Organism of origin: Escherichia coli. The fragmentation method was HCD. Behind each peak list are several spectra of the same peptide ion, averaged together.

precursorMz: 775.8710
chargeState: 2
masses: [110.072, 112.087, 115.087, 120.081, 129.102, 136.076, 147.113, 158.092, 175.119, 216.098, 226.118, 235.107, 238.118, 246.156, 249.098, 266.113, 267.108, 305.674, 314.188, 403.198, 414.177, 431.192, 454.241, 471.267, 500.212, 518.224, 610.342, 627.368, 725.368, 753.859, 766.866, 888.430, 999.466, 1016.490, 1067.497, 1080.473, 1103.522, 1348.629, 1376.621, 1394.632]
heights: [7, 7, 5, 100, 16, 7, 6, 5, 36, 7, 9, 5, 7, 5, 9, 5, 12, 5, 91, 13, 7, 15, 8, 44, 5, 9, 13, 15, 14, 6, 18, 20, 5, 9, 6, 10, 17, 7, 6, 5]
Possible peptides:
* Q(-17.03)TAFSQYDRPQAR, probability 99%
Mods: cyclisation to pyroglutamate on Q1 | Calculated mass: 1549.7274 Da | Explained intensity: 69% | Bond coverage: 6 of 12 | Protein match: Bifunctional aldehyde-alcohol dehydrogenase AdhE (adhE, P0A9Q7) | Residues: 760-772 | Taxon: Escherichia coli | Order not fixed by the main ion series: Q1-F4, Q6-D8, P10-Q11
Interpreted peaks: 175.119 y1; 246.156 y2; 471.267 y4; 627.368 y5; 431.192 b4; 518.224 b5; 1080.473 b9; 1376.621 b12; 158.092 y1-NH3; 454.241 y4-NH3; 610.342 y5-NH3; 725.368 y6-NH3; 888.430 y7-NH3; 1016.490 y8-NH3; 1103.522 y9-NH3; 266.113 b3-H2O; 500.212 b5-H2O; 403.198 a4; 1348.629 a12; 766.866 precursor-H2O++; 216.098 SQ internal; 226.118 PQ internal; 235.107 FS internal; 112.087 immonium R-NH3; 120.081 immonium F; 136.076 immonium Y